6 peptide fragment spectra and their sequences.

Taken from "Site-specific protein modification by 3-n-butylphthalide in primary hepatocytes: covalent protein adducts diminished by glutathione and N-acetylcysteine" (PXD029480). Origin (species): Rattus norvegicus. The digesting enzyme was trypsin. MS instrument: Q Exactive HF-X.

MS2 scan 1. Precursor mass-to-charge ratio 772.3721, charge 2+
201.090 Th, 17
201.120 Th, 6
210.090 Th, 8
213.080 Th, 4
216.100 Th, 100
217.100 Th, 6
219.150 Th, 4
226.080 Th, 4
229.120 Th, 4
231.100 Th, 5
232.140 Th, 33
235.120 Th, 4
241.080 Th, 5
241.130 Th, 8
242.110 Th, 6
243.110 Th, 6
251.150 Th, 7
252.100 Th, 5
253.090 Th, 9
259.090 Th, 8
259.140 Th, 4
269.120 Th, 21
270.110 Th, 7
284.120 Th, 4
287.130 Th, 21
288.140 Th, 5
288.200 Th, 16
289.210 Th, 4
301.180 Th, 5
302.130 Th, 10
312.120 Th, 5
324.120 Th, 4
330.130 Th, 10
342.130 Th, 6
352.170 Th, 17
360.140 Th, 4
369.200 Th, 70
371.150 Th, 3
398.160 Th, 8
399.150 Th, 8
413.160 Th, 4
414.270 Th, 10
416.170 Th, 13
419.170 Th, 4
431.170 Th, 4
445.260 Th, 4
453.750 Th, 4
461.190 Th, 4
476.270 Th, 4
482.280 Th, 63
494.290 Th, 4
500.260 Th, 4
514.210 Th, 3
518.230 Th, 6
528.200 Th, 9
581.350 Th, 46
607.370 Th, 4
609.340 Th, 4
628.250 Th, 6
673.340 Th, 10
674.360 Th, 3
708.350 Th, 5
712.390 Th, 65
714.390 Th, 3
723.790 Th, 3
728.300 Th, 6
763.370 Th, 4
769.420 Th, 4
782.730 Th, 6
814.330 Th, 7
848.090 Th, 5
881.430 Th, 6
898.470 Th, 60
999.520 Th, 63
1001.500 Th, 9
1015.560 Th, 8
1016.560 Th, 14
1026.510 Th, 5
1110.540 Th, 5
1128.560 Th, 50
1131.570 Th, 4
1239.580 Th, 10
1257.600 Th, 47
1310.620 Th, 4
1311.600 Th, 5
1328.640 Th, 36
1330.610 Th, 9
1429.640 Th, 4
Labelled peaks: y2 +GR at 232.140, y3 +H at 369.200, y4 +I at 482.280, y5 +V at 581.350, y6 +M at 712.390, y7 +W at 898.470, y8 +T at 999.520, y8++ at 500.260, y9 +E at 1128.560, y10 +E at 1257.600, y11 +A at 1328.640, b2 +NT at 216.100, b3 +A at 287.130, b4 +E at 416.170, y3-NH3 at 352.170, y7-NH3 at 881.430, y9-H2O at 1110.540, y10-H2O at 1239.580, y11-H2O at 1310.620, y11-NH3 at 1311.600, b3-H2O at 269.120, b3-NH3 at 270.110, b4-H2O at 398.160, b4-NH3 at 399.150, b5-NH3 at 528.200, b6-H2O at 628.250, b7-H2O at 814.330, a3 at 259.140, parent-H2O++ at 763.370, int(EE-H2O) at 241.080, int(IH) at 251.150, int(EE) at 259.090, int(AEE-H2O) at 312.120, int(AEE) at 330.130, int(EET-H2O) at 342.130, int(EET) at 360.140
Call: NTAEETWMVIHGR
How sure: 99%
Competing matches: none close
Monoisotopic mass: 1542.7249 Da | Precursor mass error: +3.1 ppm | Precursor neutral mass: 1542.730 Da

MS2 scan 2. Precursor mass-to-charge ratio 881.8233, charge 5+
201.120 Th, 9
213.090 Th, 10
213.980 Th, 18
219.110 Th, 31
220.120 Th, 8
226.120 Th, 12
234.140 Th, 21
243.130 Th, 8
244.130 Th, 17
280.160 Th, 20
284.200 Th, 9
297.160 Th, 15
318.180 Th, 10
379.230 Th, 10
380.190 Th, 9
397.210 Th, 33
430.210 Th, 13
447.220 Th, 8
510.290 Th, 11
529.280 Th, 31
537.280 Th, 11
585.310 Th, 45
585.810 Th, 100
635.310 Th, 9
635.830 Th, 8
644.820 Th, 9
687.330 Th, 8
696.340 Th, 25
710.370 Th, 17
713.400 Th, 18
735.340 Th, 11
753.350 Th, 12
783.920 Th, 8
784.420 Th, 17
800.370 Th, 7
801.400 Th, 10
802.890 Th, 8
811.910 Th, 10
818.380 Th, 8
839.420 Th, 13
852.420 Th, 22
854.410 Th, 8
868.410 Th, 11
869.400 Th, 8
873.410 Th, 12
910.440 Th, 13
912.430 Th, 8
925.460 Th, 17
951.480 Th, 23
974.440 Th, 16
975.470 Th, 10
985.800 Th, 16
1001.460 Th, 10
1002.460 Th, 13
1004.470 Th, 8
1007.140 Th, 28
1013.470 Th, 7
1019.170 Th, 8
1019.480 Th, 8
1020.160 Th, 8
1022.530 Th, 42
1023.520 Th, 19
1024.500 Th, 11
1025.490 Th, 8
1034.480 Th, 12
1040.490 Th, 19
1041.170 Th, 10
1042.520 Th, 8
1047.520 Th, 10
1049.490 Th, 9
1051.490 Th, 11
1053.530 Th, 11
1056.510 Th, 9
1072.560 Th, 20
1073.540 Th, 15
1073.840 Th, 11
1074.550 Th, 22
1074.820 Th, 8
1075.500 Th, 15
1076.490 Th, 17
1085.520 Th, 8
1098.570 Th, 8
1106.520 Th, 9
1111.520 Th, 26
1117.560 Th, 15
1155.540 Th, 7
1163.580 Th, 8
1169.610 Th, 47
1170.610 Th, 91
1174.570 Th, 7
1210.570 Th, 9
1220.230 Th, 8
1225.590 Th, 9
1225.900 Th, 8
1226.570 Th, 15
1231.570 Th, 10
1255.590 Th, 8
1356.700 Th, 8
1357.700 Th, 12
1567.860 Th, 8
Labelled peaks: y3 +YSK at 397.210, y4 +I at 510.290, y6 +YQ at 801.400, y9 +TNT at 1117.560, y11++ +HH at 696.340, y25+++ at 1007.140, y27+++ +TV at 1073.840, y31+++ at 1231.570, b3 +ALV at 284.200, b6 +DKW at 713.400, b8 +PD at 925.460, b9 +F at 1072.560, b20++ at 1169.610, y11-H2O++ at 687.330, b11-H2O++ at 635.310, b14-H2O++ at 783.920, b14-NH3++ at 784.420
Call: ALVDKWPDFNTVVVRPQEQDM[+15.9949]ADDLDHHTNTYQIYSK
How sure: 90%
Competing matches: none close
Monoisotopic mass: 4404.0757 Da | Precursor mass error: +1.0 ppm | Precursor neutral mass: 4404.080 Da

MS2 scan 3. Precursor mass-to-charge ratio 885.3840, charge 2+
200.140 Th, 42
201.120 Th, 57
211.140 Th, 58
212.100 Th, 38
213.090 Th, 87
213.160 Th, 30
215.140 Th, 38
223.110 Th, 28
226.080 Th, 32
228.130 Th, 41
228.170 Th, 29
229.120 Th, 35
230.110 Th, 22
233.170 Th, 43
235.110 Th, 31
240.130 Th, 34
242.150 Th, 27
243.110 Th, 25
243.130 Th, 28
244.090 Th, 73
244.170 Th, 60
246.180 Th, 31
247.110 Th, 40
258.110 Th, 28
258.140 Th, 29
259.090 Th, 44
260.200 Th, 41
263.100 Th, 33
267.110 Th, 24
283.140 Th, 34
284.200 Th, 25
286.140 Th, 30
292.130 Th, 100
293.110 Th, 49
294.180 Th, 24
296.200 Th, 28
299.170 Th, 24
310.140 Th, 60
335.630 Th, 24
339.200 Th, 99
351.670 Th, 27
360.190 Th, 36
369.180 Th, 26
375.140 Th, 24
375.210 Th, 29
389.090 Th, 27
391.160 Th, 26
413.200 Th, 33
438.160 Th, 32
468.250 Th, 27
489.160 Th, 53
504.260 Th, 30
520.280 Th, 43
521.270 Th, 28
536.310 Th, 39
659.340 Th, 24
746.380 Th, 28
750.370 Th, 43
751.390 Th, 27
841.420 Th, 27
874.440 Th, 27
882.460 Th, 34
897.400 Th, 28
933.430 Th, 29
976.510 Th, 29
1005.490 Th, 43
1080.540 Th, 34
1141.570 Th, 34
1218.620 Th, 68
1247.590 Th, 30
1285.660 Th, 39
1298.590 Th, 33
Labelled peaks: y2 +VK at 246.180, y4 +EE at 504.260, y6 +EI at 746.380, y7 +Q at 874.440, y8 +M at 1005.490, b2 +QD at 244.090, b3 +F at 391.160, y2-H2O at 228.170, b2-H2O at 226.080, b4-NH3 at 489.160
Call: QDFDQMMQEIEEVK
How sure: 90%
Competing matches: none close
Monoisotopic mass: 1768.7648 Da | Precursor mass error: -6.4 ppm | Precursor neutral mass: 1768.753 Da

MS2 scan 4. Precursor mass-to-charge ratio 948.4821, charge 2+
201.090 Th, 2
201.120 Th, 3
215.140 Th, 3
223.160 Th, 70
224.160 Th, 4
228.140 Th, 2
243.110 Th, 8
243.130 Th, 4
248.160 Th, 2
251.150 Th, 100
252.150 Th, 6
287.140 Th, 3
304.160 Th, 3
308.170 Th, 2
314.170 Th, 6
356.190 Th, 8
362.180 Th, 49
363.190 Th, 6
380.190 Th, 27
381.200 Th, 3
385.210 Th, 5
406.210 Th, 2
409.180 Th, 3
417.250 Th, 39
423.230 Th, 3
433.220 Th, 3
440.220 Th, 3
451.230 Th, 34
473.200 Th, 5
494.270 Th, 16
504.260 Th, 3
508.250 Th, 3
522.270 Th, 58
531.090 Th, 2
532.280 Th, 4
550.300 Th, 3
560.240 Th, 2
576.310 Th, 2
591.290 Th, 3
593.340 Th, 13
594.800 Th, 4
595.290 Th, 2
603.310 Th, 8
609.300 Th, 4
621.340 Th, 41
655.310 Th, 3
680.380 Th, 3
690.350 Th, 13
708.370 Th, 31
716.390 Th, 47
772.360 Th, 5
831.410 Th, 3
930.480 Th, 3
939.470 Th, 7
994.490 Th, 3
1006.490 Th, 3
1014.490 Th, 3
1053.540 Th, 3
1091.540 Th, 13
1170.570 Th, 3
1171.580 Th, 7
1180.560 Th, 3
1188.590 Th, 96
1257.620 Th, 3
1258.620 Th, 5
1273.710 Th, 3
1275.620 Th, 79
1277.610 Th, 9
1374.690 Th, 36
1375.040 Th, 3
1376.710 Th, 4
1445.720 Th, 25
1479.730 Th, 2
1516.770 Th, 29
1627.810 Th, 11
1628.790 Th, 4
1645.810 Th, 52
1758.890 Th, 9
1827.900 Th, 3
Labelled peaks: y2 +ER at 304.160, y3 +L at 417.250, y4 +D at 532.280, y5 +A at 603.310, y6 +I at 716.390, y7 +D at 831.410, y8 +Y at 994.490, y9 +P at 1091.540, y10 +P at 1188.590, y10++ at 594.800, y11 +S at 1275.620, y12 +V at 1374.690, y13 +A at 1445.720, y14 +A at 1516.770, y15 +E at 1645.810, y16 +L at 1758.890, b2 +HL at 251.150, b3 +E at 380.190, b4 +A at 451.230, b5 +A at 522.270, b6 +V at 621.340, b7 +S at 708.370, b11 at 1180.560, b14 +IAD at 1479.730, y2-NH3 at 287.140, y10-H2O at 1170.570, y10-NH3 at 1171.580, y11-H2O at 1257.620, y11-NH3 at 1258.620, y15-H2O at 1627.810, y15-NH3 at 1628.790, b3-H2O at 362.180, b4-H2O at 433.220, b5-H2O at 504.260, b7-H2O at 690.350, a5 at 494.270, a6 at 593.340, parent-H2O++ at 939.470, int(LEA) at 314.170, int(LEAA) at 385.210, int(PPYD) at 473.200
Call: HLEAAVSPPYDIADLER
How sure: 99%
Competing matches: none close
Monoisotopic mass: 1894.9425 Da | Precursor mass error: +3.8 ppm | Precursor neutral mass: 1894.950 Da

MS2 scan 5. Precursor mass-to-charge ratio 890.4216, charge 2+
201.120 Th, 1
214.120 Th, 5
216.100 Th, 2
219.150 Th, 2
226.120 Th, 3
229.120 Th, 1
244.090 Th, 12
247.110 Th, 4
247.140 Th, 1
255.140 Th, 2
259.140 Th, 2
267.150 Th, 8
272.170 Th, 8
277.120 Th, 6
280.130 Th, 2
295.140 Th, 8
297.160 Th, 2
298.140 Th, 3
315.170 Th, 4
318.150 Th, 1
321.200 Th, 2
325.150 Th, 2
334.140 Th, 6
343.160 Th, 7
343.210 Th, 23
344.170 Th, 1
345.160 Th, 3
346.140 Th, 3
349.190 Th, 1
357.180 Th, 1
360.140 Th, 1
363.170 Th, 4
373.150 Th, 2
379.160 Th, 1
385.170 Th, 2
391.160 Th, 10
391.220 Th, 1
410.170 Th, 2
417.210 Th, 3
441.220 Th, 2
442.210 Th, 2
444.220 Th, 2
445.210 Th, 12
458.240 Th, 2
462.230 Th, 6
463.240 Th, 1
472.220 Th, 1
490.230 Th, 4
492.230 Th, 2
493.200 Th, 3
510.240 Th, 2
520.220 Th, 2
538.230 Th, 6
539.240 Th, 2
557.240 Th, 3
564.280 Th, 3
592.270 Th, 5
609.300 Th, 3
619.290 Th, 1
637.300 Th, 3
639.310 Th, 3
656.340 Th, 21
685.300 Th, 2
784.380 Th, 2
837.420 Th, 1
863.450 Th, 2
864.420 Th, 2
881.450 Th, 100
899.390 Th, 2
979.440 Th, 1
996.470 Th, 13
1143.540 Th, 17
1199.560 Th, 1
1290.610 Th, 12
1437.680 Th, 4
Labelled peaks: y2 +PR at 272.170, y3 +A at 343.210, y4 +D at 458.240, y6 +PT at 656.340, y8 +PQ at 881.450, y8++ at 441.220, y9 +D at 996.470, y10 +F at 1143.540, y11 +F at 1290.610, y12 +F at 1437.680, b3 +VGG at 214.120, b4 +E at 343.160, b5 +F at 490.230, b6 +F at 637.300, b7 +F at 784.380, b8 +D at 899.390, y6-NH3 at 639.310, y8-H2O at 863.450, y8-NH3 at 864.420, y9-NH3 at 979.440, b4-H2O at 325.150, b5-H2O at 472.220, b6-H2O at 619.290, a6 at 609.300, int(PQ) at 226.120, int(EF) at 277.120, int(GEF) at 334.140, int(PTDA) at 385.170, int(GGEF) at 391.160, int(FFD) at 410.170, int(FFF) at 442.210, int(FFFD) at 557.240
Call: VGGEFFFDPQPTDAPR
How sure: 99%
Competing matches: none close
Monoisotopic mass: 1778.8264 Da | Precursor mass error: +1.3 ppm | Precursor neutral mass: 1778.829 Da

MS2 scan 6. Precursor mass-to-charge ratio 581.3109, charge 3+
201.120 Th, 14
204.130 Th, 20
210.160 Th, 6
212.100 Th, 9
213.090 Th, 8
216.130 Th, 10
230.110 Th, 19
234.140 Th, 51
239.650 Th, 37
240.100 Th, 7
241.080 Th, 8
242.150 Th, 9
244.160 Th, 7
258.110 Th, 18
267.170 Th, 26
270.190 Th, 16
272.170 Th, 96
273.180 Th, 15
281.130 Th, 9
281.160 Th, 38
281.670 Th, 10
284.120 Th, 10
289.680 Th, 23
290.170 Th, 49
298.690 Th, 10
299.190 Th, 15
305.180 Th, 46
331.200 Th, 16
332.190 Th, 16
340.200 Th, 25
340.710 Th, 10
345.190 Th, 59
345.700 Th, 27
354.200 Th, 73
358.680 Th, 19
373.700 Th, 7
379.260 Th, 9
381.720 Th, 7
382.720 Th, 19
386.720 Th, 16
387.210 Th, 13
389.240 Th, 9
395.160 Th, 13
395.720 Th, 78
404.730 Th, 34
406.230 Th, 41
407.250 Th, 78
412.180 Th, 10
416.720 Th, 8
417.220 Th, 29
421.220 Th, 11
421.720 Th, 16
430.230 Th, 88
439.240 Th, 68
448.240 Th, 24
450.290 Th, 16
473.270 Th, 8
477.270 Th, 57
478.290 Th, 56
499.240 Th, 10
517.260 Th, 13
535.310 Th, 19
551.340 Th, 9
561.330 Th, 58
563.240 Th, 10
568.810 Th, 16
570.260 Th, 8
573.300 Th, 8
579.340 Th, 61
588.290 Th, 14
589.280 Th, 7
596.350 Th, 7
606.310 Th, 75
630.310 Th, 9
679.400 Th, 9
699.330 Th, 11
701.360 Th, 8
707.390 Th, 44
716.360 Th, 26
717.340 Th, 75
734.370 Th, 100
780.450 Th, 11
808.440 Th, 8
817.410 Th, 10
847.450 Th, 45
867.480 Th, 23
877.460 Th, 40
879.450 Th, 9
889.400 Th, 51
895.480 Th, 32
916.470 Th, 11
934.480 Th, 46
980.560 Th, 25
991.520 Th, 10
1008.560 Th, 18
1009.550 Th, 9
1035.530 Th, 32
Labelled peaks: y3 +ASK at 305.180, y4 +T at 406.230, y5 +A at 477.270, y6 +E at 606.310, y7 +Q at 734.370, y8 +I at 847.450, y9 +S at 934.480, y10 +T at 1035.530, b2 +RL at 270.190, b3 +H at 407.250, b3++ at 204.130, b4 +A at 478.290, b4++ at 239.650, b5 +T at 579.340, b5++ at 290.170, b6 +Q at 707.390, b6++ at 354.200, b7 +T at 808.440, b7++ at 404.730, b8 +S at 895.480, b8++ at 448.240, b9 +I at 1008.560, b10++ +Q at 568.810, y2-H2O at 216.130, y6-H2O at 588.290, y6-NH3 at 589.280, y7-H2O at 716.360, y7-NH3 at 717.340, y7-H2O++ at 358.680, y9-H2O at 916.470, y11-H2O++ at 573.300, b3-H2O at 389.240, b5-H2O at 561.330, b6-H2O++ at 345.190, b7-H2O++ at 395.720, b8-H2O at 877.460, b8-H2O++ at 439.240, b9-NH3 at 991.520, a3 at 379.260, a4 at 450.290, a5 at 551.340, a6 at 679.400, a7 at 780.450, a8 at 867.480, a9 at 980.560, int(IQ) at 242.150, int(QE) at 258.110, int(QTSI) at 430.230
Call: RLHATQTSIQEATASK
How sure: 99%
Competing matches: none close
Monoisotopic mass: 1740.9119 Da | Precursor mass error: -0.6 ppm | Precursor neutral mass: 1740.911 Da